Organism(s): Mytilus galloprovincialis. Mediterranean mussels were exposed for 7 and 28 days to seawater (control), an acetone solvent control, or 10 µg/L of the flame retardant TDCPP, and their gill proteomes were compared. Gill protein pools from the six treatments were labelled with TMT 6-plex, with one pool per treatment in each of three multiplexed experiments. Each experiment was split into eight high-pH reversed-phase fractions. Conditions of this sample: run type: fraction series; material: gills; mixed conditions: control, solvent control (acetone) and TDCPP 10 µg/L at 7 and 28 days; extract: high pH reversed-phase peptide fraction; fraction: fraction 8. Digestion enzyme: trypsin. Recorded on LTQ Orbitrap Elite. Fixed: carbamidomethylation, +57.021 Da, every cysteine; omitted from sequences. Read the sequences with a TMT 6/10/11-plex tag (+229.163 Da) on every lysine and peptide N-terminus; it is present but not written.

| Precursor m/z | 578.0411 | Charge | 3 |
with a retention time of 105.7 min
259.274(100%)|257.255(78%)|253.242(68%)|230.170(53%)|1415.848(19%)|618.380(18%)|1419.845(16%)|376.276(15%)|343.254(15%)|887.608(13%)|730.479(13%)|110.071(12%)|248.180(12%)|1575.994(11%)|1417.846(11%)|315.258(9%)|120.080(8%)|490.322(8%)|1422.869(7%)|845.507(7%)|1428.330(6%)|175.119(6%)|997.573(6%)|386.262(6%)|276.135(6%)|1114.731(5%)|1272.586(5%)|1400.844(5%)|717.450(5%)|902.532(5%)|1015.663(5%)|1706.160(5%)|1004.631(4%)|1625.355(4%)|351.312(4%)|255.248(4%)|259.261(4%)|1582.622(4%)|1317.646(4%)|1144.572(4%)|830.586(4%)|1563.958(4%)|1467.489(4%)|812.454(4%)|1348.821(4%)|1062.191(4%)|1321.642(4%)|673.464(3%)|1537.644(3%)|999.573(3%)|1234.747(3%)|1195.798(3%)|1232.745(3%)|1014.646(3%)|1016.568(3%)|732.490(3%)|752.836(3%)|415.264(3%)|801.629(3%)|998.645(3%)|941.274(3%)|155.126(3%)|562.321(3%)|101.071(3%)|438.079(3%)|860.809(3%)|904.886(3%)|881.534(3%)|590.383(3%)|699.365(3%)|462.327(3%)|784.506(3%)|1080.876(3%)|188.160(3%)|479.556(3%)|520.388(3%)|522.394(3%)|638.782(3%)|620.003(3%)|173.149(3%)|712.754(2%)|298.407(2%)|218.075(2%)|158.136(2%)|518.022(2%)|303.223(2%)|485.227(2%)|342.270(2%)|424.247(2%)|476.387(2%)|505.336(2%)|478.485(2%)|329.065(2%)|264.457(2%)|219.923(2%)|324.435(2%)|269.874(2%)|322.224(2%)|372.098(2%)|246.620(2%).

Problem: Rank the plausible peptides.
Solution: LFQVQGPKK (confidence 99%)

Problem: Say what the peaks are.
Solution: 101.07 immonium Q, 120.08 immonium F, 230.17 cleaved tag, 315.26 a1, 343.25 b1, 376.28 y1, 462.33 a2, 490.32 b2, 590.38 a3, 618.38 b3, 717.45 b4, 830.59 y3, 845.51 b5, 887.61 y4, 902.53 b6, 998.65 y5-NH3, 999.57 b7, 1015.66 y5, 1114.73 y6

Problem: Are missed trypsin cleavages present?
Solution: 1 (after K8).

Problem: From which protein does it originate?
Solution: Cilia- and flagella-associated protein 52 (MGAL_10B001366, A0A8B6F1U6), residues 238 to 246 (shared; other genes: 1).

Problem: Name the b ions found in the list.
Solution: b1, b2, b3, b4, b5, b6 and b7.

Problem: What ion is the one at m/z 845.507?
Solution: m/z 845.507 is identified as b5, representing the first 5 residues (LFQVQ), charge 1+.